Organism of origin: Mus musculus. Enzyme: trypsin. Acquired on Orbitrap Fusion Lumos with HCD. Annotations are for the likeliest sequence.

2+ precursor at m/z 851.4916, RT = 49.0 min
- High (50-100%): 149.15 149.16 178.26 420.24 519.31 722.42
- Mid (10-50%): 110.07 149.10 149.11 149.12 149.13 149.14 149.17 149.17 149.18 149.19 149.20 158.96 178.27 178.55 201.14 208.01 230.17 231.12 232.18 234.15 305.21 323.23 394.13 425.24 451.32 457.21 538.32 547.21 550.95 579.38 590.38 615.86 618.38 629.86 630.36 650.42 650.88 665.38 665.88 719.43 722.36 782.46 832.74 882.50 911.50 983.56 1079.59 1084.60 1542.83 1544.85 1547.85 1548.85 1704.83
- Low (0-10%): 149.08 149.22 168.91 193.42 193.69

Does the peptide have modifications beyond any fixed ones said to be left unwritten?
Yes, report a TMTpro tag on the N-terminus and a TMTpro tag on K11.

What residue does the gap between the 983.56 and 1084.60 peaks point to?
Between the peaks lies a gap of 101.04, matching threonine (T), for which the residue mass is 101.05.

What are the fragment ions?
451.32 is y1 +K(+304.21) | 579.38 is y3 +GA | 650.42 is y4 +A | 882.50 is y6 +TM | 983.56 is y7 +T | 1084.60 is y8 +T | 420.24 is b1 +(+304.21)-D | 519.31 is b2 +V | 618.38 is b3 +V | 719.43 is b4 +T | 590.38 is a3 | 305.21 is whole tag

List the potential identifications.
(+304.21)-DVVTTTMAGAK(+304.21) - firm

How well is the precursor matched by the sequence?
The error is +3.4 ppm relative to the theoretical m/z of 851.4887.

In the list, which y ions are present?
y1, y3, y4, y6, y7 and y8.